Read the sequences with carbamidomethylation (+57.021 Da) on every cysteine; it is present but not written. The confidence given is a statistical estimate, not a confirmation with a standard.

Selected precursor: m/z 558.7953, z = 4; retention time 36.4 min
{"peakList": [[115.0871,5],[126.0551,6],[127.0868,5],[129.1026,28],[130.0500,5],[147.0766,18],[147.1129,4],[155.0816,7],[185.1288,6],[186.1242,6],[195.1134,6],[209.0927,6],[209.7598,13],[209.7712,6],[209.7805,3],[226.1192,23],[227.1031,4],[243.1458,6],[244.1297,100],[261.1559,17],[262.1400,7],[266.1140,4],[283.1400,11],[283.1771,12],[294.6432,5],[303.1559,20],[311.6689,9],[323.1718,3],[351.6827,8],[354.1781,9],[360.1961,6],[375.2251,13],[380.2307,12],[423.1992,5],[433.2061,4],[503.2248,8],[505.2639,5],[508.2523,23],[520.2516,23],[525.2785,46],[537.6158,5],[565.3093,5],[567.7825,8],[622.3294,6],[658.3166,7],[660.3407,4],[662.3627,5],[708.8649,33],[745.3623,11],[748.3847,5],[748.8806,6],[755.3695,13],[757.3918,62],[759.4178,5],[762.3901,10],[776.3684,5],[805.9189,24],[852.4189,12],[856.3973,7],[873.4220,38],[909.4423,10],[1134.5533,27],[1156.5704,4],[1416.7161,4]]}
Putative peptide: NKPQGPPPPGKPQGPPPQGDNK
Probability correct: 99%
Could also be: none
Mods: none
Molecular formula: C98H154N30O30
Backbone bonds with an ion: 14 of 21
Observed mass: 2231.152 Da
Residues whose order the peaks leave open: N1-K2, P3-G5, G10-K11, P12-Q13, P17-Q18, G19-D20
Labelled peaks: 127.09 (internal-GP-CO) | 129.10 (y1-H2O+) | 147.11 (y1+) | 155.08 (internal-GP) | 186.12 (internal-GK) | 195.11 (internal-PP) | 226.12 (b2-NH3+) | 243.15 (b2+) | 244.13 (y2-NH3+) | 261.16 (y2+) | 283.14 (internal-PQG) | 283.18 (internal-PGK) | 303.16 (b6-NH3++) | 311.67 (b6++) | 323.17 (b3-NH3+) | 351.68 (b7-NH3++) | 360.20 (b7++) | 380.23 (internal-PPGK) | 433.21 (y4+) | 505.26 (y15+++) | 508.25 (b5-NH3+) | 525.28 (b5+) | 537.62 (y16+++) | 565.31 (internal-PGKPQG) | 567.78 (y11++) | 622.33 (b6+) | 658.32 (y6+) | 660.34 (y13++) | 662.36 (b13++) | 708.86 (y14++) | 748.38 (y15-H2O++) | 748.88 (y15-NH3++) | 755.37 (y7+) | 757.39 (y15++) | 805.92 (y16++) | 852.42 (y8+) | 909.44 (y9+) | 1134.55 (y11+) | 1416.72 (y14+)

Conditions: The biological source of the sample is Homo sapiens. Recorded for this sample: material: stimulated saliva; extract: LysC and trypsin digest; method: nano-LC C18 reversed phase, Q Exactive HF, top12 DDA HCD. The technique used to fragment the peptides was HCD.